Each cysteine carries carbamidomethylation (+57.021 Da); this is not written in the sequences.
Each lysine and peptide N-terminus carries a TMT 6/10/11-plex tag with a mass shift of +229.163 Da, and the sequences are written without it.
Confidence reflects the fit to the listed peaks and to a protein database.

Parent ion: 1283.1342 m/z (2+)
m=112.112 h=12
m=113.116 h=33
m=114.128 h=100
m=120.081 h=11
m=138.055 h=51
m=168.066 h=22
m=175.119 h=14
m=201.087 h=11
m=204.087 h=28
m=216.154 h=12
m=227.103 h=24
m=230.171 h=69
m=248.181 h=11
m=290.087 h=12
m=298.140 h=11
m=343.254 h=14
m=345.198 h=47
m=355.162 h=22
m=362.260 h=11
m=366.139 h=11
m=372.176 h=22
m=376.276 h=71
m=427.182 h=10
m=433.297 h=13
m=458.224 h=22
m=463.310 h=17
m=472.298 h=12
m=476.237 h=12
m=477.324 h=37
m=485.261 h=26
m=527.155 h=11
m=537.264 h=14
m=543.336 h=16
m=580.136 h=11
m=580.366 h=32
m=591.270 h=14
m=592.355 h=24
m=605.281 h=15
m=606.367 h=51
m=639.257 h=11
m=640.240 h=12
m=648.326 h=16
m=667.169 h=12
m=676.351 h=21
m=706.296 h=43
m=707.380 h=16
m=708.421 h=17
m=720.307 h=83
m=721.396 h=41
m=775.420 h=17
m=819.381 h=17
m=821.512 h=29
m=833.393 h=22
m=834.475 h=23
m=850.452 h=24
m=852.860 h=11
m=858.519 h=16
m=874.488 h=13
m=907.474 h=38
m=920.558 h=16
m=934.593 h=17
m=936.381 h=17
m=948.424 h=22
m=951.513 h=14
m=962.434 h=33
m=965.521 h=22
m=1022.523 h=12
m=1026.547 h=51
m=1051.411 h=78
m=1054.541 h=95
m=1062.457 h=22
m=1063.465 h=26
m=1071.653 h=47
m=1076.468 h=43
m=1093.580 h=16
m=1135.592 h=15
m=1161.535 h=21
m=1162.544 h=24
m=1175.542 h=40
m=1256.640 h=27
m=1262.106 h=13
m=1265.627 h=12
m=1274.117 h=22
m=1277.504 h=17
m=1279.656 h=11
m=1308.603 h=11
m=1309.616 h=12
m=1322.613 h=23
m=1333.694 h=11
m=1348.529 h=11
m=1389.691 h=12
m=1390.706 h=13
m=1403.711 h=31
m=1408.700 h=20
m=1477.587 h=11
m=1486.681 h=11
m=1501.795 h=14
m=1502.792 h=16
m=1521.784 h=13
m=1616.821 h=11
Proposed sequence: DMEDLETVFYQMIDETK
Estimated confidence: 75%
Fragment matches: 120.081: imm. F, 230.171: tag ion, 345.198: b1, 376.276: y1, 458.224: b2-H2O, 476.237: b2, 477.324: y2, 605.281: b3, 606.367: y3, 720.307: b4, 721.396: y4, 833.393: b5, 834.475: y5, 962.434: b6, 965.521: y6, 1093.580: y7, 1162.544: b8, 1256.640: y8, 1274.117: p-H2O²⁺, 1309.616: b9, 1403.711: y9

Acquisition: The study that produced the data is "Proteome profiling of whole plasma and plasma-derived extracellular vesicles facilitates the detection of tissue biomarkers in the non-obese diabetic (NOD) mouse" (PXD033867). Sample species: Mus musculus. Sample conditions: strain: NOD; fraction: HiRIEF fraction 02. For digestion, trypsin was used. Setup: Q Exactive HF, HCD.